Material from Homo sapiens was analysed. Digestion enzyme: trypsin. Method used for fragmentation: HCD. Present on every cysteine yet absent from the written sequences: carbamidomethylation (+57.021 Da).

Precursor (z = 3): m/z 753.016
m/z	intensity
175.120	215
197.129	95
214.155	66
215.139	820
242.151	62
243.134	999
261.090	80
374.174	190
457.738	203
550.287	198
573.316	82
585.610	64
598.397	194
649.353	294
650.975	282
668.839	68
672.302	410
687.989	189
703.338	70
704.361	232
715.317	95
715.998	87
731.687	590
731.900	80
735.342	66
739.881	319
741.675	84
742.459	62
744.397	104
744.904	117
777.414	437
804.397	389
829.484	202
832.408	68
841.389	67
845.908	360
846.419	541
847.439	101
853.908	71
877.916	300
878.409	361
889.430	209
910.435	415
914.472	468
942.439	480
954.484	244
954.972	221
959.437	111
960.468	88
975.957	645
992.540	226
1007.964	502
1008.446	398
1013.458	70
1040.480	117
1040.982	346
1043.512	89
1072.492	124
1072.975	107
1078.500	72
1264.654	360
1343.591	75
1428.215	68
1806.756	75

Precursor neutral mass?
2256.026 Da, from (m/z − 1.00728) × 3.

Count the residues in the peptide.
A total of 18 residues.

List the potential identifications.
LEMEM(ox)EAARHEHQVMLMR
Probability correct: 0.99

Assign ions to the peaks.
- b2, 243.134
- a2, 215.139
- y16-64(2+), 975.957
- precursor-64(3+), 731.687
- y16(2+), 1007.964
- y15(2+), 942.439
- y7, 914.472
- y6, 777.414
- y15-64(2+), 910.435
- b11(2+), 672.302
- y13(2+), 804.397
- y12(2+), 739.881
- y14(2+), 877.916
- y5, 649.353
- y11(2+), 704.361
- y1, 175.120
- y7(2+), 457.738
- y4, 550.287
- b3, 374.174
- y17(2+), 1072.492
- y17-64(2+), 1040.480
- y8, 1043.512
- EM internal, 261.090
- b11, 1343.591
- y10(2+), 668.839

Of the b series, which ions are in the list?
b2, b3 and b11.

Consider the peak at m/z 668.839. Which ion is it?
That peak, m/z 668.839, is y10(2+): the last 10 residues (RHEHQVMLMR), charge 2+.